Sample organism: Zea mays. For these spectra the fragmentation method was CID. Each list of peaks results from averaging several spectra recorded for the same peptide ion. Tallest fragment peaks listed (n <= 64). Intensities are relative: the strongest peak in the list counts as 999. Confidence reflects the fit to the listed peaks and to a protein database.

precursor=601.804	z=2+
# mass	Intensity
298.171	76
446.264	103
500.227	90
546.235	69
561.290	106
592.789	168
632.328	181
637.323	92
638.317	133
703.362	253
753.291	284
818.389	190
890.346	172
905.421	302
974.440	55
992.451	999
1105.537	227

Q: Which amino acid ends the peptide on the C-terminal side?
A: Arginine (R).

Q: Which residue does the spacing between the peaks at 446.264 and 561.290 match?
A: Difference 115.026, in line with aspartate (D) (residue mass 115.027).

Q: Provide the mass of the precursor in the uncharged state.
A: 1201.593 Da. Working: subtract the proton mass 1.00728 from the m/z, then multiply by 2.

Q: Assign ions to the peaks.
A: 298.171 [b3], 446.264 [y4], 500.227 [b5], 561.290 [y5], 592.789 [precursor-H2O++], 632.328 [y6], 703.362 [y7], 818.389 [y8], 905.421 [y9], 974.440 [y10-H2O], 992.451 [y10], 1105.537 [y11]

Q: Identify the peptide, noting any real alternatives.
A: PLSSDAADALSR (confidence 99%)

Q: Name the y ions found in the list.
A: y4, y5, y6, y7, y8, y9, y10 and y11.

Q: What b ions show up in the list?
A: b3 and b5.

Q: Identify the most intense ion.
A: Assignment for m/z 992.451: y10, i.e. the last 10 residues (SSDAADALSR), charge 1+.

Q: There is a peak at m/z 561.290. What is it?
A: m/z 561.290: y5, the last 5 residues (DALSR), charge 1+.